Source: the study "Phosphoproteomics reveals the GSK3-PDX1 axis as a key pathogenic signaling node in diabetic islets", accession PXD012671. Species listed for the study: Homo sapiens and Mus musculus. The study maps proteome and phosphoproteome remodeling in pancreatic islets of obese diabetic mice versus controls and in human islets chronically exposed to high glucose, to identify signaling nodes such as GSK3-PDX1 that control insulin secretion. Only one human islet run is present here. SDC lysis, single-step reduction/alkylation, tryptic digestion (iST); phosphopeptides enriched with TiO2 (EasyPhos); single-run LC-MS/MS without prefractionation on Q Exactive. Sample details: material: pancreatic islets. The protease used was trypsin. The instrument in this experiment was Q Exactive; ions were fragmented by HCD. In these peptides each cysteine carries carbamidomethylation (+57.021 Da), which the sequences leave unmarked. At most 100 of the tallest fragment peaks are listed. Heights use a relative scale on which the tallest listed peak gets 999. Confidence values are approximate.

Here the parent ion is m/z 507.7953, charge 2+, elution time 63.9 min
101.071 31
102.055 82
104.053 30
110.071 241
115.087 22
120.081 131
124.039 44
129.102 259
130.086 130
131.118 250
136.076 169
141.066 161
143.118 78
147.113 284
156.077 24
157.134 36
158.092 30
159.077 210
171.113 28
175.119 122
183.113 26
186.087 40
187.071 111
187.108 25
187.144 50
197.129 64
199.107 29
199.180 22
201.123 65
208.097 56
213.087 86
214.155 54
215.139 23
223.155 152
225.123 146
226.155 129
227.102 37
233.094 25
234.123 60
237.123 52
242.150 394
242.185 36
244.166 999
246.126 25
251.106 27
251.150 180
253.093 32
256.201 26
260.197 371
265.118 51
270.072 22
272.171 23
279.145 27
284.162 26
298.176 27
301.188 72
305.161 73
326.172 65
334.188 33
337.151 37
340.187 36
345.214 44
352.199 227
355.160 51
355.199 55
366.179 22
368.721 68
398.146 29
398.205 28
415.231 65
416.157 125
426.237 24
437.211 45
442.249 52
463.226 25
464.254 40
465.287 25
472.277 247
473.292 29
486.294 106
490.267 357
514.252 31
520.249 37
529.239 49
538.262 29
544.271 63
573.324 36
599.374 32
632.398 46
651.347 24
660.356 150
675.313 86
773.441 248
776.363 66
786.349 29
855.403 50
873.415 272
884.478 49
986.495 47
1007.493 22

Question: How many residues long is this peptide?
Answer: 9 residues long.

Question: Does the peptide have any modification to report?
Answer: No, nothing to report.

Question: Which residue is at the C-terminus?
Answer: K, lysine.

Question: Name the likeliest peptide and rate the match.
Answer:
1) LQISTPDIK, confident

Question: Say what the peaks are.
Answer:
Q immonium: 101.071
y1-H2O: 129.102
y1-NH3: 130.086
y1: 147.113
a2: 214.155
b2-NH3: 225.123
b2: 242.150
y2-H2O: 242.185
y2: 260.197
PDI internal: 326.172
y8-H2O²⁺: 442.249
y4: 472.277
y5: 573.324
y6: 660.356
y7: 773.441
y8-NH3: 884.478
Probably mixed in: GETIHIPTMENGPK (3+, m/z 508.59): b2 187.071, y2 244.166, y3 301.188, y4 415.231, b5 538.262, y5 544.271, b6 651.347, y6 675.313, y7 776.363, y8 873.415, y9 986.495